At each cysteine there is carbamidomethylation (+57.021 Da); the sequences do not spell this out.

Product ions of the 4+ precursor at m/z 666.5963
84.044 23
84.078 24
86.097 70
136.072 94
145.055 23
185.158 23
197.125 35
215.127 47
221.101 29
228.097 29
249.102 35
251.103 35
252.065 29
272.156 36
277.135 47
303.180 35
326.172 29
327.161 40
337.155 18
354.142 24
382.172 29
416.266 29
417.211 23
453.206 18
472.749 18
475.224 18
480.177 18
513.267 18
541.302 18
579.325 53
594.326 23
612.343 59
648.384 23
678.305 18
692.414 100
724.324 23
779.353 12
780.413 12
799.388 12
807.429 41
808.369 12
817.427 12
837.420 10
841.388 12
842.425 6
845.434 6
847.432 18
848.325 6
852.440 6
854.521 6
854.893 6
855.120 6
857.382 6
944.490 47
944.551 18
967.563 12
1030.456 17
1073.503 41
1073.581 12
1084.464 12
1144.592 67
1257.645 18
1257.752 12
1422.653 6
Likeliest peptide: SGTVLTAVLQDYGTLAEHDIYIAGR - 0.90
PTMs: none | Molecular formula: C118H187N31O39 | Mass error: -1.6 ppm | Backbone bonds with an ion: 10 of 24 | Order not shown by the fragments: S1-Q10, D11-T14, A23-R25
Peak assignments: 84.04 (imm. E-18), 86.10 (imm. L/I), 228.10 (b3-18), 272.16 (internal TAV), 303.18 (y3), 327.16 (b4-18), 416.27 (y4), 472.75 (y8^2), 541.30 (b6-18), 579.33 (y5), 612.34 (b7-18), 692.41 (y6), 807.43 (y7), 847.43 (y15^2), 944.49 (y8), 1073.50 (y9), 1144.59 (y10), 1257.65 (y11)

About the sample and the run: Cleavage enzyme: trypsin.